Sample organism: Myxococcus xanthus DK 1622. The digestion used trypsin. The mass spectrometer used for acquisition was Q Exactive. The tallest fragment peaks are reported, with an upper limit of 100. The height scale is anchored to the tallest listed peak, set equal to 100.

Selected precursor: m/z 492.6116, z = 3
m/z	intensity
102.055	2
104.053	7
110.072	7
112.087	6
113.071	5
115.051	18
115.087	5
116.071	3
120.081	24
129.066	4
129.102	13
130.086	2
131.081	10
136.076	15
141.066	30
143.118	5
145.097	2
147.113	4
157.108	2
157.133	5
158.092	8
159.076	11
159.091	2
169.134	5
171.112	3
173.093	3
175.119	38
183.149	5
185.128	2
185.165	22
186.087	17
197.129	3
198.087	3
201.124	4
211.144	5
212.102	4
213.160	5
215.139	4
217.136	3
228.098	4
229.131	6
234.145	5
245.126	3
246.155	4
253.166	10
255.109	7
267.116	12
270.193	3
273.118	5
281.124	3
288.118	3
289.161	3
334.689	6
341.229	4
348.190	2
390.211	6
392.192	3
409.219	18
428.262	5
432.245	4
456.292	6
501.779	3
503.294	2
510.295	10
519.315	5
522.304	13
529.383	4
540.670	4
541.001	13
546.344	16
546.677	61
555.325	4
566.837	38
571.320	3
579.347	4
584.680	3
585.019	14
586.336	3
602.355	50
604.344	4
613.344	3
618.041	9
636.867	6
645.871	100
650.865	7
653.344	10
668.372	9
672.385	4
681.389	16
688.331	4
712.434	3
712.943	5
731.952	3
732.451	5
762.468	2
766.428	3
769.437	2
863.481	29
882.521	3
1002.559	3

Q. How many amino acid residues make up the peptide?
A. 14 amino acid residues.

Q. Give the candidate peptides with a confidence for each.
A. GGASALRPLMLYAR, high

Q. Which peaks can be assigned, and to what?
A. 104.05 Imm-M, 112.09 Imm-R-17, 115.05 b2, 129.07 GA internal, 131.08 AS-28 internal, 136.08 Imm-Y, 141.07 AS-18 internal, 157.11 y1-18, 157.13 AL-28 internal, 158.09 a3, 159.08 AS internal, 175.12 y1, 183.15 PL-28 internal, 185.13 AL internal, 186.09 b3, 211.14 PL internal, 229.13 y2-17, 245.13 a4, 246.16 y2, 255.11 b4-18, 270.19 LR internal, 273.12 b4, 341.23 ALR internal, 348.19 LYA internal, 392.19 y3-17, 409.22 y3, 428.26 SALR internal, 432.25 y7^2, 501.78 y8-17^2, 510.30 y8^2, 522.30 y4, 566.84 y9^2, 602.36 y10^2, 613.34 b7, 636.87 y11-18^2, 645.87 y11^2, 653.34 y5, 672.39 y12-18^2, 681.39 y12^2, 766.43 y6, 863.48 y7, 1002.56 y8-17
Probable co-eluting peptide: KAMLEDIATLTGGR (3+, m/z 492.60): 289.16 y3, 390.21 y4, 503.29 y5, 604.34 y6, 688.33 b6